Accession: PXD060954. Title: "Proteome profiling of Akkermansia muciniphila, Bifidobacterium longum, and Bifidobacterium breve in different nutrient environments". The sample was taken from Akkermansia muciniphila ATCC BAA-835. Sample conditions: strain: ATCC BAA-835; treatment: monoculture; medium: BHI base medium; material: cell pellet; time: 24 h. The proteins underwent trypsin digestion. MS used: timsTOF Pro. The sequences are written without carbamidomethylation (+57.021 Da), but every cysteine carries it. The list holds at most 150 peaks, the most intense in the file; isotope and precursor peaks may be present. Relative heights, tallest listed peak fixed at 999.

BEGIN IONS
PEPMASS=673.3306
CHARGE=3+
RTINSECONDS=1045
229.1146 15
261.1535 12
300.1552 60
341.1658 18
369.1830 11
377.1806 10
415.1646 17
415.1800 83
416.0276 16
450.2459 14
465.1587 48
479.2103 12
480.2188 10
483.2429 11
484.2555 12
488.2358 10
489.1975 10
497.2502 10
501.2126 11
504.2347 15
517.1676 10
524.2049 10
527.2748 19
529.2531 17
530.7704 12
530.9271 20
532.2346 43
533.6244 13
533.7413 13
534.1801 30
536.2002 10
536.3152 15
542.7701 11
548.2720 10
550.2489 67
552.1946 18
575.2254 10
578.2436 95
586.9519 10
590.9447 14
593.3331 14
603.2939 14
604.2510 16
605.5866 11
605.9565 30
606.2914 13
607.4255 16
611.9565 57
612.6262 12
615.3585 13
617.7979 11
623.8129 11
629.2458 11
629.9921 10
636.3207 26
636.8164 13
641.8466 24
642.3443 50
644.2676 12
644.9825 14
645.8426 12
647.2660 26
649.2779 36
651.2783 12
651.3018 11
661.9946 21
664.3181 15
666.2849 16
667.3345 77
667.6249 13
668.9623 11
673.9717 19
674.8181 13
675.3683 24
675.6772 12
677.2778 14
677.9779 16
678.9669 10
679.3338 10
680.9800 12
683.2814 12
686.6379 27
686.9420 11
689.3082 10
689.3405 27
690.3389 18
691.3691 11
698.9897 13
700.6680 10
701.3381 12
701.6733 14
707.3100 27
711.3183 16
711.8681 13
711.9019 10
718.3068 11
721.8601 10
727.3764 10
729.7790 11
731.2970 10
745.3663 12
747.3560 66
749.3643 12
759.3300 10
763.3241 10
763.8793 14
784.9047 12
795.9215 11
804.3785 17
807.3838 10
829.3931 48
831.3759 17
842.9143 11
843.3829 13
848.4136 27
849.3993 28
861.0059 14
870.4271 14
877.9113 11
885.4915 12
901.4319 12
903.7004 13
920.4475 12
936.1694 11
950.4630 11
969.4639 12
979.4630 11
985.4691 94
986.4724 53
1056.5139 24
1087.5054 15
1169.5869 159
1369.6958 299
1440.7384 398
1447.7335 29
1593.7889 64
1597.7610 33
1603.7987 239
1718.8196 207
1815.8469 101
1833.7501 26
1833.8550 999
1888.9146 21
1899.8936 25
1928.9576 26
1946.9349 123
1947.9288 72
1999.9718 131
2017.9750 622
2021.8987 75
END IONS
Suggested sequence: ALDDYASILAHTPSGSSANK (prob. 0.99)
Mods: none | Theoretical neutral mass: 2016.9752 Da | Bonds covered: 13 of 19 | Protein match: TPR repeat-containing protein (Amuc_0466, B2UNJ2) | Taxon: Akkermansia muciniphila | Neutral mass: 2016.970 Da
Peak labels:
- y18, 1833.8550
- parent, 2017.9750
- y15, 1440.7384
- y14, 1369.6958
- y16, 1603.7987
- y17, 1718.8196
- y12, 1169.5869
- y19, 1946.9349
- y18-H2O, 1815.8469
- b5, 578.2436
- y10, 985.4691
- b4, 415.1800
- parent-H2O+++, 667.3345
- y19 M+1, 1947.9288
- a5, 550.2489
- y8, 747.3560
- b3, 300.1552
- y18+++, 611.9565
- y10 M+1, 986.4724
- int DDYA, 465.1587
- b6, 649.2779
- b8, 849.3993
- y9, 848.4136
- y19-H2O, 1928.9576
- b12++, 636.3207
- y13++, 641.8466
- y11, 1056.5139
- b8-H2O, 831.3759
- b18-H2O++, 870.4271
- y15-H2O++, 711.8681
- b12++ M+1, 636.8164
- y2, 261.1535
- b7-H2O, 718.3068
- y5-H2O, 488.2358